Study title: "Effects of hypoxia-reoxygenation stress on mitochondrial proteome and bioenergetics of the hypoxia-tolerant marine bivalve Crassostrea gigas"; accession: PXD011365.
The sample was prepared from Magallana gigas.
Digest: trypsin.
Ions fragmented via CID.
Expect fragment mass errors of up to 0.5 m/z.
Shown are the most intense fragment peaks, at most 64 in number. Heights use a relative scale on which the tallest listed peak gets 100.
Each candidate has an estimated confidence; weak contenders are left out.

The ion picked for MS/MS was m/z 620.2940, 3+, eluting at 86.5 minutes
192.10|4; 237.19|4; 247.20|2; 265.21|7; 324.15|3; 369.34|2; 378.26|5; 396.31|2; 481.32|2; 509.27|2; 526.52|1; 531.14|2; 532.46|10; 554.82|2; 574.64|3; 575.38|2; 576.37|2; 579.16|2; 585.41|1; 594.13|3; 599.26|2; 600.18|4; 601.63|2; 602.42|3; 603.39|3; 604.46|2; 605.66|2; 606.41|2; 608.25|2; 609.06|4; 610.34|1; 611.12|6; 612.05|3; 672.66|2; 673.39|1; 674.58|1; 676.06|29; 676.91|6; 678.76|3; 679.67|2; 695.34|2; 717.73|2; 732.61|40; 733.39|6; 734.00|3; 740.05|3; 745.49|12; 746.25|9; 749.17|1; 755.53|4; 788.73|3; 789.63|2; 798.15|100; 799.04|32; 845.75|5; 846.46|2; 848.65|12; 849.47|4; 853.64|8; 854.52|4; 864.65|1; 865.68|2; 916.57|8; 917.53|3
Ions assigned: 676.06 [y11++]; 732.61 [y12++ +L]; 798.15 [y13++ +M]; 532.46 [y13+++]; 848.65 [y14++ +T]; 265.21 [b2+ +YT]; 509.27 [b4+ +ML]; 247.20 [b2-H2O+]; 237.19 [a2+]
Peptide: YTMLDSSNIEEC[Carbamidomethyl]IKR
Chance of being right: 98%
Molecular formula: C77H127N21O28S2
Calculated monoisotopic mass: 1857.8601 Da
Bond coverage: 4 of 14
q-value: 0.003